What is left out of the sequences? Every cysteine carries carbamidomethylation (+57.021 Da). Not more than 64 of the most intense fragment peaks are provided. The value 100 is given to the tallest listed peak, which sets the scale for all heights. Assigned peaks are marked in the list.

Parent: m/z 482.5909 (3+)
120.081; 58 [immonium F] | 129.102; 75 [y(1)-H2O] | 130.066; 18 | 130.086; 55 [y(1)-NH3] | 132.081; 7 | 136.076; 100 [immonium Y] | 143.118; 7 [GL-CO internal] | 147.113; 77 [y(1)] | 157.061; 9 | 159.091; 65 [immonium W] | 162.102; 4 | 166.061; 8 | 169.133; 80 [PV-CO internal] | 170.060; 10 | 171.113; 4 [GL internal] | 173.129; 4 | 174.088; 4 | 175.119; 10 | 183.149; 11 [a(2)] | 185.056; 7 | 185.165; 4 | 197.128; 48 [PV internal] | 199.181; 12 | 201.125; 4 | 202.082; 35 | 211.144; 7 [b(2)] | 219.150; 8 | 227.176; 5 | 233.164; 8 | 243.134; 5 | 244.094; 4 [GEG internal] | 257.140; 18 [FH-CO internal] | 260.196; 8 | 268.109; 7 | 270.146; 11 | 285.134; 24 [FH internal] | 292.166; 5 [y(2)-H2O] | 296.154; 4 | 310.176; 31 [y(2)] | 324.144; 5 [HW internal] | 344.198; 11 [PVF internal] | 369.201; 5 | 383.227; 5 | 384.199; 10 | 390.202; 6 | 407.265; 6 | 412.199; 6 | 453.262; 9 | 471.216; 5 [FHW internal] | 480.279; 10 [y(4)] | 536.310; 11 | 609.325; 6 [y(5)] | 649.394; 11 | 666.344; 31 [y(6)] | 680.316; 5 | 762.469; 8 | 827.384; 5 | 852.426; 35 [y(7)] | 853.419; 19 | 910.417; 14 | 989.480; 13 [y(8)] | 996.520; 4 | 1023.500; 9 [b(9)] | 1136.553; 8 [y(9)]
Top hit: IPVFHWGEGLYK
Conf.: 99%
Mods: none | Bonds covered: 10 of 11 | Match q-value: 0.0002 | Order not shown by the fragments: I1-P2

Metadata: Cleaved with trypsin. Mass spectrometer: Q Exactive HF. Fragmentation method: HCD.